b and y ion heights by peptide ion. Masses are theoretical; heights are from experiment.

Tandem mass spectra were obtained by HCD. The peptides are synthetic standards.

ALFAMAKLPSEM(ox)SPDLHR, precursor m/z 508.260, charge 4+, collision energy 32
156.593 Th / 2.0 (y2^2)
175.119 Th / 28.0 (y1)
185.128 Th / 60.0 (b2)
213.135 Th / 7.0 (y3^2)
312.178 Th / 16.0 (y2)
319.174 Th / 46.0 (y5^2)
332.197 Th / 21.0 (b3)
362.690 Th / 9.0 (y6^2)
395.517 Th / 6.0 (y10^3)
403.234 Th / 9.0 (b4)
425.262 Th / 48.0 (y3)
436.208 Th / 7.0 (y7^2)
475.910 Th / 5.0 (y12^3)
499.589 Th / 4.0 (y13^3)
500.729 Th / 2.0 (y8^2)
534.274 Th / 2.0 (b5)
540.289 Th / 22.0 (y4)
543.269 Th / 10.0 (y14^3)
544.245 Th / 10.0 (y9^2)
566.948 Th / 12.0 (y15^3)
592.772 Th / 88.0 (y10^2)
605.312 Th / 2.0 (b6)
615.971 Th / 4.0 (y16^3)
637.342 Th / 100.0 (y5)
649.314 Th / 26.0 (y11^2)
713.361 Th / 16.0 (y12^2)
724.374 Th / 56.0 (y6)
748.880 Th / 33.0 (y13^2)
814.400 Th / 30.0 (y14^2)
849.919 Th / 14.0 (y15^2)
871.409 Th / 16.0 (y7)
1000.452 Th / 5.0 (y8)
1087.484 Th / 8.0 (y9)
1184.536 Th / 51.0 (y10)
1297.620 Th / 6.0 (y11)

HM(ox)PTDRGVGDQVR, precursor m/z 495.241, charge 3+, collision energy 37
175.119 Th / 13.0 (y1)
274.187 Th / 1.0 (y2)
285.102 Th / 9.0 (b2)
402.246 Th / 20.0 (y3)
443.746 Th / 17.0 (y8^2)
501.260 Th / 3.0 (y9^2)
517.273 Th / 1.0 (y4)
541.738 Th / 2.0 (b10^2)
551.784 Th / 3.0 (y10^2)
574.294 Th / 9.0 (y5)
600.310 Th / 100.0 (y11^2)
673.363 Th / 2.0 (y6)
673.828 Th / 6.0 (y12^2)
730.384 Th / 9.0 (y7)

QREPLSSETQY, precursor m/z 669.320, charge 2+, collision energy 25
182.081 Th / 15.2 (y1)
285.167 Th / 9.8 (b2)
310.140 Th / 30.4 (y2)
356.193 Th / 3.3 (b6^2)
399.709 Th / 3.3 (b7^2)
411.187 Th / 19.6 (y3)
414.210 Th / 21.7 (b3)
464.230 Th / 23.9 (b8^2)
511.262 Th / 2.2 (b4)
514.754 Th / 37.0 (b9^2)
540.230 Th / 2.2 (y4)
578.783 Th / 30.4 (b10^2)
624.346 Th / 47.8 (b5)
627.262 Th / 4.3 (y5)
711.378 Th / 39.1 (b6)
714.294 Th / 6.5 (y6)
798.410 Th / 21.7 (b7)
924.431 Th / 9.8 (y8)
927.453 Th / 100.0 (b8)
1028.501 Th / 72.8 (b9)
1053.474 Th / 3.3 (y9)
1156.559 Th / 17.4 (b10)